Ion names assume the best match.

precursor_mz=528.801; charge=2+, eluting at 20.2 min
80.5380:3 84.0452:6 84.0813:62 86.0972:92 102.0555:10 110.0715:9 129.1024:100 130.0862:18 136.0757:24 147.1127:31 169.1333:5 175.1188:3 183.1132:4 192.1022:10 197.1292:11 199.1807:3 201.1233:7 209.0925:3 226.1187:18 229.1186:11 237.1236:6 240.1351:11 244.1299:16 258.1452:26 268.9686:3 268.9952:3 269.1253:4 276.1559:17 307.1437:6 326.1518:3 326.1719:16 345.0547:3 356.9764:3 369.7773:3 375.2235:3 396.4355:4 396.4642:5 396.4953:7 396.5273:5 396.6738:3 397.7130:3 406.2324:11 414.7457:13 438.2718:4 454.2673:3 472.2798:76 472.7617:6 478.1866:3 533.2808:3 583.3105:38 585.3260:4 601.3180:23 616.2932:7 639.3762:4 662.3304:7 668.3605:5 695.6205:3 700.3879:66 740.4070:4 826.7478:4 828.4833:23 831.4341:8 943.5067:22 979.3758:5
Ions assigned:
- 147.11: y1
- 276.16: y2
- 375.22: y3
- 472.28: y4
- 601.32: y5
- 700.39: y6
- 828.48: y7
- 414.75: y7²⁺
- 943.51: y8
- 229.12: b2
- 585.33: b5
- 129.10: y1-H2O
- 130.09: y1-NH3
- 258.15: y2-H2O
- 454.27: y4-H2O
- 583.31: y5-H2O
- 406.23: y7-NH3²⁺
- 438.27: b4-H2O
- 201.12: a2
- 169.13: internal-PV-CO
- 197.13: internal-PV
- 244.13: internal-DK
- 326.17: internal-VEP
- 84.05: Imm-E-H2O
- 84.08: Imm-K-NH3
- 86.10: Imm-L/I
- 102.06: Imm-E
Call: IDKVEPVEK - 99%
Modifications: none; Formula: C47H81N11O16; Calculated monoisotopic mass: 1055.5863 Da; Backbone bonds with an ion: 8 of 8; Source protein: AMP-binding enzyme (FUT82_16200, A0A0B7GZZ9); Observed mass: 1055.587 Da; Residues whose order the peaks leave open: none

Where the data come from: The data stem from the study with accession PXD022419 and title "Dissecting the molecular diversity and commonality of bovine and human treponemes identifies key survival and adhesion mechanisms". The sample: organism: Treponema phagedenis; material: cell pellet. Protein cleavage by trypsin. Tandem mass spectra were obtained on Q Exactive.